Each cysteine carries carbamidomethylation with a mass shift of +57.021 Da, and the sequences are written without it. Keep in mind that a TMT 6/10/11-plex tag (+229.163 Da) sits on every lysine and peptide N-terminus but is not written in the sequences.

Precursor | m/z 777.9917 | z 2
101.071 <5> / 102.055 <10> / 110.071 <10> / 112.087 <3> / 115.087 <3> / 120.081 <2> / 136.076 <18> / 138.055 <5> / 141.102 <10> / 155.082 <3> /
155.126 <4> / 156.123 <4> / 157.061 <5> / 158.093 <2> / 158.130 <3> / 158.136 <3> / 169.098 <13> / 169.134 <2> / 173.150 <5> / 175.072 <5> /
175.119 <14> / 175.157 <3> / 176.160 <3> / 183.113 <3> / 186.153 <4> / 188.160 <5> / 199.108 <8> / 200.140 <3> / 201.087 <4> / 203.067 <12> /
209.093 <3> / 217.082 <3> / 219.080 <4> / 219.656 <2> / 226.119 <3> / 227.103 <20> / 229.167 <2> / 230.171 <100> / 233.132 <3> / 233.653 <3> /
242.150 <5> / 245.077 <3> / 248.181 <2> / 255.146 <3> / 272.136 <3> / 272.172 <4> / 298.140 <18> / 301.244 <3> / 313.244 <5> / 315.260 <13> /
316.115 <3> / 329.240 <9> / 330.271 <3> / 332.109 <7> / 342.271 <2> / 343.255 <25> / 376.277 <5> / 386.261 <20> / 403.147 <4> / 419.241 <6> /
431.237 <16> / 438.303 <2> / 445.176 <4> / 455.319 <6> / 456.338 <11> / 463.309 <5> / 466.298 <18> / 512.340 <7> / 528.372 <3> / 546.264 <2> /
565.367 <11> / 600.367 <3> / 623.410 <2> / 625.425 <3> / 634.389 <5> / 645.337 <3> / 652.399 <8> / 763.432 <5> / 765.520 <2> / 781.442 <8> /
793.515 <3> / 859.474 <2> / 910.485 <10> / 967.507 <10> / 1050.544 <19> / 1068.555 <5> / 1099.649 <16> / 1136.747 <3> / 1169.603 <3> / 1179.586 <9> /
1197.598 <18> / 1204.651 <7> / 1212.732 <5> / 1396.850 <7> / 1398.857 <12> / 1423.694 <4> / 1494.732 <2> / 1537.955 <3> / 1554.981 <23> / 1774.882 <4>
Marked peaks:
102.06,imm. E
112.09,imm. R-NH3
120.08,imm. F
158.09,y1-NH3
175.12,y1
230.17,intact tag
255.15,y2-NH3
272.17,y2
315.26,a1
343.26,b1
419.24,y3
456.34,b2
645.34,y5
1099.65,y7
1136.75,b6
1212.73,y8
1554.98,precursor
Leading candidate: IIPKPEFPR (confidence 90%)
Precursor error: -0.7 ppm
Measured neutral mass: 1553.969 Da

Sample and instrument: The sample is from Homo sapiens. Experimental condition: strain: iPSC line with NKX2-1 GFP and SFTPC tdTomato reporters; material: iPSC-derived alveolar epithelial type 2 cells; genotype: doxycycline-inducible KRAS G12D in AAVS1; extract: whole proteome; tmt mix: doxycycline vs vehicle. Peptides were produced with trypsin as the protease. Tandem mass spectra were obtained on Q Exactive HF-X. Peaks come from MaxQuant's processed lists, in which most multiply charged fragments are given as 1+.